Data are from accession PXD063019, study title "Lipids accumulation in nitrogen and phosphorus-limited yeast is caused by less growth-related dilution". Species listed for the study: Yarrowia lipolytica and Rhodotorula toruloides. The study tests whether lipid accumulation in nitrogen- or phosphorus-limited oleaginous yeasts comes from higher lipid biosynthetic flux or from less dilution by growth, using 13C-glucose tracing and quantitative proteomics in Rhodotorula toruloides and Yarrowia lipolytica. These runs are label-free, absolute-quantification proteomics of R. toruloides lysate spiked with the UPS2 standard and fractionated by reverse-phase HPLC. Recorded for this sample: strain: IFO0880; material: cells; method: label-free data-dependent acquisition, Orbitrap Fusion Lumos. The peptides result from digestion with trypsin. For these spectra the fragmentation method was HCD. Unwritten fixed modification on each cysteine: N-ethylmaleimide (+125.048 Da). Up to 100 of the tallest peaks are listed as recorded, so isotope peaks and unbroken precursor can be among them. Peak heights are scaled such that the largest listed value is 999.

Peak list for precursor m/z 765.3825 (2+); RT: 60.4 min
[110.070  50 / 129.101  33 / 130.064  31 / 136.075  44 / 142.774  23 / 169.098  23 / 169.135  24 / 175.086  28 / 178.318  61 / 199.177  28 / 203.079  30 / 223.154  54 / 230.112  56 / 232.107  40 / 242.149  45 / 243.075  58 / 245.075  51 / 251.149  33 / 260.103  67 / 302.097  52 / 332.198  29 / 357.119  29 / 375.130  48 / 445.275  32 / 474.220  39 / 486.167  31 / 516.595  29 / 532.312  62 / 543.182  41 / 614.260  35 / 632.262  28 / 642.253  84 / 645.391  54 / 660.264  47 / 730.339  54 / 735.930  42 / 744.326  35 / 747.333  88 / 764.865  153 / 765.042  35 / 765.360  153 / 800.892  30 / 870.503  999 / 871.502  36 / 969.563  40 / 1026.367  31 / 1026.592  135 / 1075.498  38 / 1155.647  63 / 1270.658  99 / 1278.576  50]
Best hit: GW(+15.99)DEGVPQLSLGQK (moderate, 75%); else something else (very low, 25%)
Neutral mass: 1528.750 Da
Ion assignments:
129.10 → y1-H2O
232.11 → a2
242.15 → int(QL)
245.08 → int(DE)
260.10 → b2
302.10 → int(DEG)
332.20 → y3
357.12 → b3-H2O
375.13 → b3
445.28 → y4
486.17 → b4-H2O
532.31 → y5
543.18 → b5-H2O
642.25 → b6-H2O
645.39 → y6
660.26 → b6
870.50 → y8
871.50 → y8+i
969.56 → y9
1026.59 → y10
1155.65 → y11
1270.66 → y12